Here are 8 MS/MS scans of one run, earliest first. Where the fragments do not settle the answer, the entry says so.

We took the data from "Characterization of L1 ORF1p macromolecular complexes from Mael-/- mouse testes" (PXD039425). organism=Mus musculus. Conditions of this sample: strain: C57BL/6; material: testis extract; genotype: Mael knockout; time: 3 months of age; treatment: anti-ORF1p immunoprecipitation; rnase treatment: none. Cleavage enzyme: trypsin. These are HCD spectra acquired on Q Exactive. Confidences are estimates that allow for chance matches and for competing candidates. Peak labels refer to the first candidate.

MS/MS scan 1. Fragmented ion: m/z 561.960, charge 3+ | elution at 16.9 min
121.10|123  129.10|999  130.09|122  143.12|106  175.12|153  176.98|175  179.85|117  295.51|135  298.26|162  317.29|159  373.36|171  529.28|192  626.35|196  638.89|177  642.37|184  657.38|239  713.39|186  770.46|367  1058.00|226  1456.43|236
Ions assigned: y4 (529.28) | y6 (713.39) | y5 (642.37) | y1 (175.12)
Putative peptide: KQYKDGNHALEQPR, probability 90%
Modified residues: none
Matched intensity: 16%

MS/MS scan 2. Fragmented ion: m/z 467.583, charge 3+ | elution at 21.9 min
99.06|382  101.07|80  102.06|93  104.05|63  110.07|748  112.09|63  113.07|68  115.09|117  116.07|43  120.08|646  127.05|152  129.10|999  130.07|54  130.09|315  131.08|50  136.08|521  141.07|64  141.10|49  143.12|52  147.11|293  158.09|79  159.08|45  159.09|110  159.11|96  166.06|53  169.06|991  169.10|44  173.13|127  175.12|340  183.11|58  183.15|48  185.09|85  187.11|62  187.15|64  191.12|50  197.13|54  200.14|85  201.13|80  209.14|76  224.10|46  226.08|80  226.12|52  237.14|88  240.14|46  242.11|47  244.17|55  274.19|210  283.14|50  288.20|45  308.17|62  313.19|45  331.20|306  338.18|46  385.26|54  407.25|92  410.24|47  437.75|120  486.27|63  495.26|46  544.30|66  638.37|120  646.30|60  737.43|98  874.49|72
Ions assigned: y1-H2O (129.10) | y1-NH3 (130.09) | y1 (147.11) | y8++ (437.75) | immonium E (102.06) | a2 (185.09) | y8 (874.49) | y3++ (187.15) | a3 (313.19)
Putative peptide: DPKEGLGSEDLLK, probability 90%
Modified residues: none
Matched intensity: 22%
Protein's organism: Mus musculus

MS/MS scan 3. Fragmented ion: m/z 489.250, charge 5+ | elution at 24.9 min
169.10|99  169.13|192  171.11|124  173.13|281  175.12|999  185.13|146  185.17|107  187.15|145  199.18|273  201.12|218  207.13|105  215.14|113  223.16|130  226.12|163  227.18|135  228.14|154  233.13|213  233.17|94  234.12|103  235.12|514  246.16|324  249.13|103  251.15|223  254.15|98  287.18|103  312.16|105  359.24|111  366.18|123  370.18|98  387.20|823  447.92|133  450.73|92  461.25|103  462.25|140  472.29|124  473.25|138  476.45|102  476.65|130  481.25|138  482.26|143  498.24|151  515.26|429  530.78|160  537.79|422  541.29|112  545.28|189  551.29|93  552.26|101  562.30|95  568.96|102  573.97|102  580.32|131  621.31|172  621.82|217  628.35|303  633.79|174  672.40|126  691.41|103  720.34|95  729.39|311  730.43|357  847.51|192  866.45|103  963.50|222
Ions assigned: y1 (175.12) | y3 (387.20) | y4 (515.26) | y6 (729.39) | y5 (628.35) | y8 (963.50) | a2 (233.13) | y9++ (530.78) | y4-NH3 (498.24) | y8++ (482.26) | int PHLN (462.25) | y8-H2O++ (473.25) | precursor-CH4SO^5 M+1 (476.65) | int DLH (366.18) | b3-CH4SO (312.16) | y7 (866.45) | y4-H2O++ (249.13) | precursor-CH4SO^5 (476.45) | y15+++ (573.97) | y3-NH3 (370.18) | b5-CH4SO (562.30)
Putative peptide: M(ox)IDLHPHLNTHGPPHTLQPDR, probability 75%

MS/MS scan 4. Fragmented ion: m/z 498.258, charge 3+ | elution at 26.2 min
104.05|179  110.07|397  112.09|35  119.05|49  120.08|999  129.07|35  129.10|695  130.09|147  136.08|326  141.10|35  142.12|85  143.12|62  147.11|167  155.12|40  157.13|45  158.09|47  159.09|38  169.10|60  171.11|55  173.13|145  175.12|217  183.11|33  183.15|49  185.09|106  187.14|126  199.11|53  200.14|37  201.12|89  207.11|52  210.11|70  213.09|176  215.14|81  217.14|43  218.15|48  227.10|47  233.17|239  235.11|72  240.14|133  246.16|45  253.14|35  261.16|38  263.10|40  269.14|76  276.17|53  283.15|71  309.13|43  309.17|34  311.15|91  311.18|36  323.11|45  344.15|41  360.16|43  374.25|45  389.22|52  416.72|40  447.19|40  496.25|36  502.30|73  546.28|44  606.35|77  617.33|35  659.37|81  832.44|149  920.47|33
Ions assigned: immonium F (120.08) | y1 (175.12) | immonium M (104.05) | y7 (832.44) | a2 (187.14) | b2 (215.14) | y5 (606.35) | y1-NH3 (158.09) | y3 (374.25) | y2 (246.16) | int PDF (360.16) | y7++ (416.72) | int PDFS (447.19) | immonium R-NH3 (112.09)
Putative peptide: ITPDFSPETMKAR, probability 99%
Modified residues: none
Matched intensity: 32%

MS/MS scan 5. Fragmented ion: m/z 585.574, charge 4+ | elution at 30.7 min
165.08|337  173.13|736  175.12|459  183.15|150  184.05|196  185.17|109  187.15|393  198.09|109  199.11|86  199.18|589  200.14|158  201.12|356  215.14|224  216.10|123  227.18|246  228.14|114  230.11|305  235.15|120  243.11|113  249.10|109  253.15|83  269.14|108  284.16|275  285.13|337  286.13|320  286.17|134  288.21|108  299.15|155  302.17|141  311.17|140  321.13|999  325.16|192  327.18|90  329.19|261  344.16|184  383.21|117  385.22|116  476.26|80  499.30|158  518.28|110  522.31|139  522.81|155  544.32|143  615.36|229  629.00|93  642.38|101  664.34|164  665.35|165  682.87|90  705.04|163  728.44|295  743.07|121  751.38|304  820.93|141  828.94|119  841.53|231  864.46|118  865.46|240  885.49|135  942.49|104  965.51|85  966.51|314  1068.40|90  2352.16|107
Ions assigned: a2 (199.18) | y1 (175.12) | b2 (227.18) | y17+++ (705.04) | y4 (499.30) | y8++ M+1 (522.81) | y8++ (522.31) | y14++ (885.49) | y13++ (828.94) | y3-NH3 (385.22) | y2 (288.21) | y15++ (942.49)
Putative peptide: ILTQNIQEIQDTMRRPNLR, probability 90%
Modified residues: none
Matched intensity: 19%
Protein's organism: Mus musculus

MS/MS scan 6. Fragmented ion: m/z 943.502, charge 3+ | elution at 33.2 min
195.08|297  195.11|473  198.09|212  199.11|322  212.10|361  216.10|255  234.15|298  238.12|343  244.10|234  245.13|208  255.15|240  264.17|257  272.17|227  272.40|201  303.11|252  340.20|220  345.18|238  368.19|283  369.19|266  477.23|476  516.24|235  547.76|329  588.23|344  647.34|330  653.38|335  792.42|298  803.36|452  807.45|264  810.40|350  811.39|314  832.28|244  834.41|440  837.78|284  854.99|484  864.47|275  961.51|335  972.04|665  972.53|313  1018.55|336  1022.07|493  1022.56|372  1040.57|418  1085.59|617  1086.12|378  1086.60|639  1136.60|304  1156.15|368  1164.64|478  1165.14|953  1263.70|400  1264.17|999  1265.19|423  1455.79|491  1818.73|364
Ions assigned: y25++ M+1 (1165.14) | y20++ (972.04) | y23++ (1085.59) | y16 (1455.79) | y18++ (854.99) | y25++ (1164.64) | y27++ (1263.70) | y25-NH3++ (1156.15) | int PGG (212.10) | y11 (1018.55) | y6 (653.38) | y10 (961.51) | y9 (864.47) | y3-NH3 (369.19) | y8 (807.45) | int GTG (216.10) | b3 (303.11) | y2-NH3 (255.15) | y2 (272.17) | int GTG-H2O (198.09)
Putative peptide: GMNPTGTGAVSFPRPGGLLGPGPGPGLNPR, probability 90%
Modified residues: none
Matched intensity: 39%
Protein's organism: Mus musculus

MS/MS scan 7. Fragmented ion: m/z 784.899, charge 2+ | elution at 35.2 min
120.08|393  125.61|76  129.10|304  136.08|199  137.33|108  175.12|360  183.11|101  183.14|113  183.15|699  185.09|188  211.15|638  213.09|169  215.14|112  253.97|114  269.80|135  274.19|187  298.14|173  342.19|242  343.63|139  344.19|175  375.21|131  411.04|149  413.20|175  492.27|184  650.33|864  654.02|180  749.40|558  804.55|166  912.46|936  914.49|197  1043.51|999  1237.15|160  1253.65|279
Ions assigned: y9 (1043.51) | y8 (912.46) | y6 (650.33) | int PL-CO (183.15) | int PL (211.15) | y7 (749.40) | y1 (175.12) | y11 (1253.65) | int PLM (342.19) | immonium Y (136.08) | int DP-CO (185.09) | y2 (274.19) | y4 (492.27) | b4 (413.20) | b3-H2O (298.14) | int DP (213.09) | b2-H2O (183.11)
Putative peptide: ISDPLMYVGTMSVR, probability 99%
Modified residues: none
Matched intensity: 72%
Protein's organism: Mus musculus

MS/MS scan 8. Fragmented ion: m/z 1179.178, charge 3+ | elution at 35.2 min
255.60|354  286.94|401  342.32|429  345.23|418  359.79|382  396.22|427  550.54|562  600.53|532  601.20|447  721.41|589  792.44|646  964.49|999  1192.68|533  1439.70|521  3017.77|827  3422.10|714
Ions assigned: y10 (964.49) | y8 (792.44) | int PAVQ (396.22) | y3 (345.23)
Putative peptide: DTSPFSQNMFC(cam)SGDPAVQQDAC(cam)QGDSGGVFAVR, probability 60%